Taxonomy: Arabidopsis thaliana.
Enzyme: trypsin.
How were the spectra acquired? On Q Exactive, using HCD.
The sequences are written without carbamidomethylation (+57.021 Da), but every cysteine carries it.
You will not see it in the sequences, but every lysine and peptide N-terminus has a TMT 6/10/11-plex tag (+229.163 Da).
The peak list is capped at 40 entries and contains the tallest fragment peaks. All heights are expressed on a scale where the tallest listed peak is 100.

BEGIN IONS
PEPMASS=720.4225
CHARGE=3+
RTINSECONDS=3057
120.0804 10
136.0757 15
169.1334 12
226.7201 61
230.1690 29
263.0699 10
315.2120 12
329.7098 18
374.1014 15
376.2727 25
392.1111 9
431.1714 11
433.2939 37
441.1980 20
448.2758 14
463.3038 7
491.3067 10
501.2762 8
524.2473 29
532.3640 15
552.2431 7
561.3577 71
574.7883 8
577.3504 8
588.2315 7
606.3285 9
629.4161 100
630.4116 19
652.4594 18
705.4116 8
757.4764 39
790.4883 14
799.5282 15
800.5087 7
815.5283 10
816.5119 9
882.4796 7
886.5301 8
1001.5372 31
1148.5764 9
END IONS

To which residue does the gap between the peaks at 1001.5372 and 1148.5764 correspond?
The residue matching the gap of 147.0392 is methionine (M) with oxidation, residue mass 147.0354.

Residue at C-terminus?
Lysine, i.e. K.

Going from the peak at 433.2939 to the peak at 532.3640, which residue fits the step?
The gap is 99.0701, which matches valine (V), residue mass 99.0684.

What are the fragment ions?
629.4161 y4; 561.3577 b3; 757.4764 b5; 433.2939 y2; 1001.5372 b7; 230.1690 whole tag; 376.2727 y1; 441.1980 internal-PVED; 630.4116 y4 M+1; 374.1014 internal-EDM[+15.9949]-H2O; 532.3640 y3; 799.5282 y6; 448.2758 b2; 315.2120 y4(2+); 120.0804 F immonium; 263.0699 internal-DM[+15.9949]; 392.1111 internal-EDM[+15.9949]; 1148.5764 b8; 886.5301 b6; 588.2315 internal-PVEDM[+15.9949]

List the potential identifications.
FALPVEDM[+15.9949]VLGLPVGK, 99%

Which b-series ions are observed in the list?
b2, b3, b5, b6, b7 and b8.